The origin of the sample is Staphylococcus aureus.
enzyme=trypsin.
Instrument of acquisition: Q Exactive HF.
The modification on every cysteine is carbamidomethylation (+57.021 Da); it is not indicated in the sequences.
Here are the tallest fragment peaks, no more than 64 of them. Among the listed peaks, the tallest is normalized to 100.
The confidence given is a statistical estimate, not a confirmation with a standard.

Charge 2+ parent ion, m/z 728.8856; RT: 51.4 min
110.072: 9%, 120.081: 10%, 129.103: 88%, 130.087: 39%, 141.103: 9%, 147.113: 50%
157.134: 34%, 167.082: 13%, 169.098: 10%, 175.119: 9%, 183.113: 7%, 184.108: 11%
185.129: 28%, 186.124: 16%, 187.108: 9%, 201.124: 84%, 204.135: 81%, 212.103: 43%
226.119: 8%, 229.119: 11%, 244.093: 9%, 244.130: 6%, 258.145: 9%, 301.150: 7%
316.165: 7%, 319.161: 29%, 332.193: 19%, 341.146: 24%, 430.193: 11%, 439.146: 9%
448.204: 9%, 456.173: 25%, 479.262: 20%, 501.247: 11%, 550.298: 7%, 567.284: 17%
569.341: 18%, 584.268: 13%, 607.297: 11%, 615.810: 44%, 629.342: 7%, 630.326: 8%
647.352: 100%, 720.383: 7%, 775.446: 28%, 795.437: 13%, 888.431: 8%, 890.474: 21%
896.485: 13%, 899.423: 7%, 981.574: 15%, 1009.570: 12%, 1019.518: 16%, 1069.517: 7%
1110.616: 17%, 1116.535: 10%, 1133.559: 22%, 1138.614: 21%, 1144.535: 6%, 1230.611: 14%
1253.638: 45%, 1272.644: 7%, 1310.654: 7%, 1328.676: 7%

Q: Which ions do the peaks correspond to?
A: y1 +K 147.113, y2 +G 204.135, y3 +D 319.161, y4 +E 448.204, y8 888.431, y11 +VER 1272.644, b2 +AL 185.129, b5 +VER 569.341, b7 +PE 795.437, b8 +T 896.485, b9 +L 1009.570, b10 +E 1138.614, b11 +D 1253.638, b12 +G 1310.654, y1-H2O 129.103, y1-NH3 130.087, y2-H2O 186.124, y2-NH3 187.108, y3-H2O 301.150, y4-H2O 430.193, a2 157.134, a9 981.574, a10 1110.616

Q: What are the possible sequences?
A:
- ALVERPETLEDGK - 99%
Likely also present: DLPNEDKPAFGQK (2+, m/z 729.86): b2 229.119, y3 332.193, y4 479.262, y5 550.298, y6 647.352, y7 775.446, y8 890.474, y9 1019.518, y10 1133.559, y11 1230.611